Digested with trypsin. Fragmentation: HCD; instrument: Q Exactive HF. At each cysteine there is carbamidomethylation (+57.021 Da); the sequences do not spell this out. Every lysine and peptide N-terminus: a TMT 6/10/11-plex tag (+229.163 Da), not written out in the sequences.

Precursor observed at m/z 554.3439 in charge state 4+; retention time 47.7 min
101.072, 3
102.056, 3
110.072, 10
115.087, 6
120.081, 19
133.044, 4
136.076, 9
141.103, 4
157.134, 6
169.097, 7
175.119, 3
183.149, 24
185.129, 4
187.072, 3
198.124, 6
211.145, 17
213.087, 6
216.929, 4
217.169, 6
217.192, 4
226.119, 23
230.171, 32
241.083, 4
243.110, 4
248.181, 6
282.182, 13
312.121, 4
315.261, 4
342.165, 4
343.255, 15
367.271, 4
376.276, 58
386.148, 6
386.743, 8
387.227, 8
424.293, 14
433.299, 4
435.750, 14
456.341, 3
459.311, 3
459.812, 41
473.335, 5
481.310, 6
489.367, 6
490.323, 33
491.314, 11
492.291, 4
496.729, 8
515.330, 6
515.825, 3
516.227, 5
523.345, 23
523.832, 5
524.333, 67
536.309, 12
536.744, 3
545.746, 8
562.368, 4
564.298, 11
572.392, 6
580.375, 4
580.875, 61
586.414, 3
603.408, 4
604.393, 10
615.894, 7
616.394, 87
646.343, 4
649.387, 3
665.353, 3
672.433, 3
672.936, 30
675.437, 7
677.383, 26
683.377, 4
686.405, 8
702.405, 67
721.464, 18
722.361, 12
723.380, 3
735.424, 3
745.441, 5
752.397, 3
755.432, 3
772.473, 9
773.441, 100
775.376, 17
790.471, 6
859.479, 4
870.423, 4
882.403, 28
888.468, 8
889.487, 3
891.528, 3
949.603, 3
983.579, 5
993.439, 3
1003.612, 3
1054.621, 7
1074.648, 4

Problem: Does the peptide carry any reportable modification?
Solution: No modification to report.

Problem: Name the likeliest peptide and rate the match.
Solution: LFPDAPLALEANKK (0.99)

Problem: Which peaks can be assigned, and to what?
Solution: 376.276 = y_1, 367.271 = y_2 2+, 424.293 = y_3 2+, 459.812 = y_4 2+, 524.333 = y_5 2+, 580.875 = y_6 2+, 616.394 = y_7 2+, 672.936 = y_8 2+, 721.464 = y_9 2+, 481.310 = y_9 3+, 343.255 = b_1, 490.323 = b_2, 702.405 = b_4, 773.441 = b_5, 983.579 = b_7, 1054.621 = b_8, 515.330 = y_5-H2O 2+, 515.825 = y_5-NH3 2+, 755.432 = b_5-H2O, 315.261 = a_1, 745.441 = a_5, 141.103 = int(AP-CO), 157.134 = int(LA-CO), 169.097 = int(AP), 183.149 = int(PL-CO), 185.129 = int(LA), 187.072 = int(DA), 211.145 = int(PL), 213.087 = int(PD), 282.182 = int(APL), 102.056 = Imm-E, 120.081 = Imm-F, 230.171 = whole tag

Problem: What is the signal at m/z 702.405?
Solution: The ion at m/z 702.405 is b_4, corresponding to the first 4 residues (LFPD), charge 1+.